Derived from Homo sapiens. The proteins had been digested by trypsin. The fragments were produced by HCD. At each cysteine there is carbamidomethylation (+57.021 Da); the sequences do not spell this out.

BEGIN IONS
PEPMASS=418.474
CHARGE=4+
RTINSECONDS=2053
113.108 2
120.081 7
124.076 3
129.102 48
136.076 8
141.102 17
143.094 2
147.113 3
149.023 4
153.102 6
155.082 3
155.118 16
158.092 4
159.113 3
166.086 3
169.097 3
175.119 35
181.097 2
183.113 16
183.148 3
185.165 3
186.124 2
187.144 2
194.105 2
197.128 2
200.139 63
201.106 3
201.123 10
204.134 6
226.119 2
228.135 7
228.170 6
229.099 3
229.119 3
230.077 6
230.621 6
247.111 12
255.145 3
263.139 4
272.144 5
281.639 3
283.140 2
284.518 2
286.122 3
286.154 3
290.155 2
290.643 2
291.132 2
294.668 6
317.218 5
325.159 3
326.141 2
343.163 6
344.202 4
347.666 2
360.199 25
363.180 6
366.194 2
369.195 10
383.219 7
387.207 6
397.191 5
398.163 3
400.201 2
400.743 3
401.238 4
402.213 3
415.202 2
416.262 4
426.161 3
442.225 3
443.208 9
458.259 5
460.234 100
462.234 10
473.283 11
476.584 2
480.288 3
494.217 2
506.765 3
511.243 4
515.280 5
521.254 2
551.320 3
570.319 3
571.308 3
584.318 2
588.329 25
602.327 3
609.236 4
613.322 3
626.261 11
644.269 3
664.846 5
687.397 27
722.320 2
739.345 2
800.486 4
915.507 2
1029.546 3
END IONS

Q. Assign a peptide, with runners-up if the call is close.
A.
1. NIPMSVNDIVKPGMR (prob. 0.99)

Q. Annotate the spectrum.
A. 460.234 (y4) | 200.139 (a2) | 175.119 (y1) | 687.397 (y6) | 588.329 (y5) | 201.123 (int(DI-CO)) | 443.208 (y4-NH3) | 228.135 (b2) | 343.163 (int(NDI)) | 294.668 (y5++) | 363.180 (y3) | 228.170 (int(VK)) | 230.077 (int(ND)) | 230.621 (y4++) | 458.259 (y8++) | 664.846 (y12-H2O++) | 515.280 (y9++) | 158.092 (y1-NH3) | 800.486 (y7) | 344.202 (y6++) | 644.269 (int(PMSVND)) | 400.743 (y7++) | 229.119 (int(DI)) | 1029.546 (y9) | 286.154 (y5-NH3++) | 506.765 (y9-NH3++) | 442.225 (y4-H2O) | 155.082 (int(PG)) | 201.106 (int(PM-CO)) | 229.099 (int(PM)) | 571.308 (y5-NH3) | 286.122 (int(PGM)) | 915.507 (y8) | 739.345 (b7-NH3) | 415.202 (int(PMSV))

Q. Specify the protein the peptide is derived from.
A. DnaJ homolog subfamily B member 4 (DNAJB4, Q9UDY4), residues 276 to 290.